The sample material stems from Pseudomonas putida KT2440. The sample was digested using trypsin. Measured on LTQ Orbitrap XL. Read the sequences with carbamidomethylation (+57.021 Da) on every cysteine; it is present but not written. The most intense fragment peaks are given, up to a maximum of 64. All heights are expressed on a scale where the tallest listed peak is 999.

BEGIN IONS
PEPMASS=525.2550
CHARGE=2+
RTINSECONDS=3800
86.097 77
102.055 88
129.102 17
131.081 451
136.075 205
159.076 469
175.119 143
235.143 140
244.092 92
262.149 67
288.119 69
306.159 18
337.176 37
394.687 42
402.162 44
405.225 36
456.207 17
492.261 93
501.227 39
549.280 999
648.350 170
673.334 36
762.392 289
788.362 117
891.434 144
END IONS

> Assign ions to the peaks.
175.12: y1 +R; 306.16: y2 +M; 405.23: y3 +V; 492.26: y4 +S; 549.28: y5 +G; 648.35: y6 +V; 762.39: y7 +N; 891.43: y8 +E; 159.08: b2 +SA; 288.12: b3 +E; 402.16: b4 +N; 501.23: b5 +V; 131.08: a2; 244.09: int(EN); 102.06: immonium E

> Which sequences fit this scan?
SAENVGSVMR
Confidence: high, 99%

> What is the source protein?
RNA methyltransferase, TrmH family (PP_4585, Q88E81), residues 16 to 25.

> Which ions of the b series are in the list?
b2, b3, b4 and b5.

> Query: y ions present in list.
y1, y2, y3, y4, y5, y6, y7 and y8.